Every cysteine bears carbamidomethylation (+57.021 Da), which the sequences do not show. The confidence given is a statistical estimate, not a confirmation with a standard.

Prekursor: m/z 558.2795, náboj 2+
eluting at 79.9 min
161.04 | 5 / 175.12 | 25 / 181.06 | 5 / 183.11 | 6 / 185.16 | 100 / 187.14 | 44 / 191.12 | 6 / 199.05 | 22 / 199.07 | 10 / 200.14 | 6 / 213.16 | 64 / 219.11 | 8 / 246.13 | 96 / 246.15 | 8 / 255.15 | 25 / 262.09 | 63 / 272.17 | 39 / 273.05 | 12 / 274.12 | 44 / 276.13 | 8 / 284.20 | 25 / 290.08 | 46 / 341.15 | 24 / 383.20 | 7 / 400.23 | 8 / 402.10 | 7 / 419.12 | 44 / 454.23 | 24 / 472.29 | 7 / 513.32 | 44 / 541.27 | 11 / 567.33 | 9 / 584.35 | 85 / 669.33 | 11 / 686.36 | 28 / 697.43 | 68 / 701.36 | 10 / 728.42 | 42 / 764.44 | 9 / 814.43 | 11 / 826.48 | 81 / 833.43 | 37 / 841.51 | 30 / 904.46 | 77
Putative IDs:
* CEELALQPR, near certain, 99%
Mods: only the fixed ones | Theoretical neutral mass: 1114.5441 Da | Error: +0.3 ppm | Explained intensity: 41%
Peak annotations:
  584.35 y5
  826.48 y7
  697.43 y6
  262.09 a2
  290.08 b2
  419.12 b3
  513.32 y4
  272.17 y2
  255.15 y2-NH3
  175.12 y1
  567.33 y5-NH3
  400.23 y3
  383.20 y3-NH3

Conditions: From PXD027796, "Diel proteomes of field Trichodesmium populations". Recorded for this sample: organism: Trichodesmium; material: colonies of mixed morphology; setting: open ocean surface, subtropical Atlantic; extract: SDS protein extract, tryptic digest. Peptides were produced with trypsin as the protease. These spectra were measured on Q Exactive HF.